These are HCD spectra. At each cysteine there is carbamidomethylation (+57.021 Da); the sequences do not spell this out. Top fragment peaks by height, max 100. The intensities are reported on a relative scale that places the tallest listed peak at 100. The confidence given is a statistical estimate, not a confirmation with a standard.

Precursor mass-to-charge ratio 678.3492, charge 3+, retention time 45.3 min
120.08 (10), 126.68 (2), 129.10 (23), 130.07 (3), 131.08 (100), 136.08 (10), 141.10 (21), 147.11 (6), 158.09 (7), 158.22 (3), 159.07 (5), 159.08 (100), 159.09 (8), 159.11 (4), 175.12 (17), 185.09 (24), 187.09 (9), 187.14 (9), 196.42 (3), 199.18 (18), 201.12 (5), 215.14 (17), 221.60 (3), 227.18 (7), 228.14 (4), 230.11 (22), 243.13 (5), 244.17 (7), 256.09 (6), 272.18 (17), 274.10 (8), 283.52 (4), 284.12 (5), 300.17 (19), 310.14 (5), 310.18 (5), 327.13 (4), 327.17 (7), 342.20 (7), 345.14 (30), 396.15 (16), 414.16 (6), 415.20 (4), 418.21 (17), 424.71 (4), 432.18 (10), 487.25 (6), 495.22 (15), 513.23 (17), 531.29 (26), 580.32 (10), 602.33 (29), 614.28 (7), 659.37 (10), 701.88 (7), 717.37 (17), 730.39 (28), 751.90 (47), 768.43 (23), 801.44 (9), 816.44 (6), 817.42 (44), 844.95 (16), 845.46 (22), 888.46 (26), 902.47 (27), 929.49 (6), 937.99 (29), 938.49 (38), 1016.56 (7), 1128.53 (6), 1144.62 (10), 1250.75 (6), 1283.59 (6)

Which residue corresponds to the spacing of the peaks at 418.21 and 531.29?
Peak-to-peak difference 113.08; matches leucine or isoleucine (L/I), residue mass 113.08.

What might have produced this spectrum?
SAADSVTSAVQKASQALNER
P(correct): 0.99

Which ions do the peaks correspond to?
- 131.08: a2
- 158.09: y1-NH3
- 159.08: b2
- 175.12: y1
- 201.12: VT internal
- 228.14: VQ internal
- 230.11: b3
- 256.09: ADS-H2O internal
- 274.10: ADS internal
- 327.13: b4-H2O
- 345.14: b4
- 414.16: b5-H2O
- 418.21: y3
- 432.18: b5
- 513.23: b6-H2O
- 531.29: y4
- 602.33: y5
- 614.28: b7-H2O
- 730.39: y6
- 751.90: y14++
- 801.44: y15++
- 817.42: y7
- 844.95: y16++
- 845.46: y16++ 13C
- 888.46: y8
- 902.47: y17++
- 937.99: y18++
- 938.49: y18++ 13C
- 1016.56: y9
- 1144.62: y10

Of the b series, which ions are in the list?
b2, b3, b4 and b5.

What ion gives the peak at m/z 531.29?
m/z 531.29 is assigned as y4, that is, the last 4 residues (LNER), charge 1+.

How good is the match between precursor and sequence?
Theoretical m/z = 678.3468, thus error = +3.6 ppm.